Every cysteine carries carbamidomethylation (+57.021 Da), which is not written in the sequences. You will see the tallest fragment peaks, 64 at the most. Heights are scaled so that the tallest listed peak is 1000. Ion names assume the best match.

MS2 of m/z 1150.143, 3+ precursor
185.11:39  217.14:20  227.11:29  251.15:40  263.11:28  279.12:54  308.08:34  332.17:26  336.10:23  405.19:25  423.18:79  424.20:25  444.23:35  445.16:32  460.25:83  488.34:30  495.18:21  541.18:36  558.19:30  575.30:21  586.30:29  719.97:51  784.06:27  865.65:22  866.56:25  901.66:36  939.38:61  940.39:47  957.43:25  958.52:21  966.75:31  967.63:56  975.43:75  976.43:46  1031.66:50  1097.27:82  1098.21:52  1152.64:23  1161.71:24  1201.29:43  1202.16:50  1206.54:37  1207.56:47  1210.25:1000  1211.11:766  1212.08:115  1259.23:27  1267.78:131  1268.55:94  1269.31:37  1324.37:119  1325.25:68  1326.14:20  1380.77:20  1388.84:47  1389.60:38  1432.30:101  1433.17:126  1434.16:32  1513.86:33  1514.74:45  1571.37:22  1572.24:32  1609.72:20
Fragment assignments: 185.11 y1 +R(+10), 332.17 y2 +F, 460.25 y3 +Q, 575.30 y4 +D, 975.43 y7 +AYR(+10), 488.34 y7++, 719.97 y11++, 901.66 y14++ +AYE, 1031.66 y16++ +EM, 1097.27 y17++ +M, 1161.71 y18++ +E, 1210.25 y19++ +P, 1267.78 y20++ +D, 1324.37 y21++ +L, 1388.84 y22++ +E, 1432.30 y23++ +S, 1513.86 y24++ +Y, 1571.37 y25++ +D, 308.08 b3 +SGY, 423.18 b4 +D, 586.30 b5 +Y, 957.43 y7-H2O, 405.19 b4-H2O, 424.20 b4 13C, 976.43 y7 13C
Assignment: SGYDYSELDPEMEMAYEGQYDAYR(+10)DQFR(+10)
ID confidence: 0.99
Close rivals: n/a
PTMs: a heavy SILAC label on R24 and a heavy SILAC label on R28
Formula: C137[13C]12H206N28[15N]8O54S2
Matched intensity: 49%
Backbone bonds with an ion: 17 of 27

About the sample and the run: Biological source: Homo sapiens. The spectra were recorded on Orbitrap Fusion. Low-resolution MS/MS; allow 0.5 m/z on fragment masses.